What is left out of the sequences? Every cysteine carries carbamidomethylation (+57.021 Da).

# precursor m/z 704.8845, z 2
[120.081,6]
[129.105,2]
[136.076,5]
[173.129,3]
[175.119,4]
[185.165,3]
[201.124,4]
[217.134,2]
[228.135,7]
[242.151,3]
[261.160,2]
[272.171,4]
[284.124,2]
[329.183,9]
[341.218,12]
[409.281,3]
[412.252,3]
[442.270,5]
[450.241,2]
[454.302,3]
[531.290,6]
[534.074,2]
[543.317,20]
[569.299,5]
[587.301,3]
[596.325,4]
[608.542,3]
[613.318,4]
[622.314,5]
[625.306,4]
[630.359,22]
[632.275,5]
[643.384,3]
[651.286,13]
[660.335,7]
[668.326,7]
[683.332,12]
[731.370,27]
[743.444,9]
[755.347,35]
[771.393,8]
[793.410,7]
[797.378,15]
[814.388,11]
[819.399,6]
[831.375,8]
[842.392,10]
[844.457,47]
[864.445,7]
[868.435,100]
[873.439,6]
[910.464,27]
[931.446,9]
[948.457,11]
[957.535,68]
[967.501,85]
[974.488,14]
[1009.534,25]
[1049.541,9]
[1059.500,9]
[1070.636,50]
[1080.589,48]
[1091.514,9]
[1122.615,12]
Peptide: SLQLVISW(+31.99)FQR
Probability correct: 90%
Modifications: dioxidation on W8; Chemical formula: C65H101N17O18; Precursor error: +2.4 ppm; Intensity explained: 38%; Taxon: Toxoplasma gondii
Fragment annotation: [(175.12, "y1"), (450.24, "y3"), (668.33, "y4"), (755.35, "y5"), (868.44, "y6"), (967.50, "y7"), (1080.59, "y8"), (201.12, "b2"), (329.18, "b3"), (442.27, "b4"), (651.29, "y4-NH3"), (173.13, "a2"), (341.22, "QLV internal"), (454.30, "LQLV internal"), (120.08, "immonium F")]

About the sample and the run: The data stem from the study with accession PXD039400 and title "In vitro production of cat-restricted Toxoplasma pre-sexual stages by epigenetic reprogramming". The study's record names Homo sapiens and Toxoplasma gondii RH. Experimental condition: strain: RH AP2XII-1 mAID / AP2XI-2 mAID; material: infected human foreskin fibroblast cells; genotype: AP2XII-1 and AP2XI-2 conditional double knockdown (auxin-inducible degron); treatment: indole-3-acetic acid (AP2 depletion); time: 48 h; medium: DMEM with 10% fetal bovine serum. Proteolysis: trypsin. Recorded on Q Exactive HF.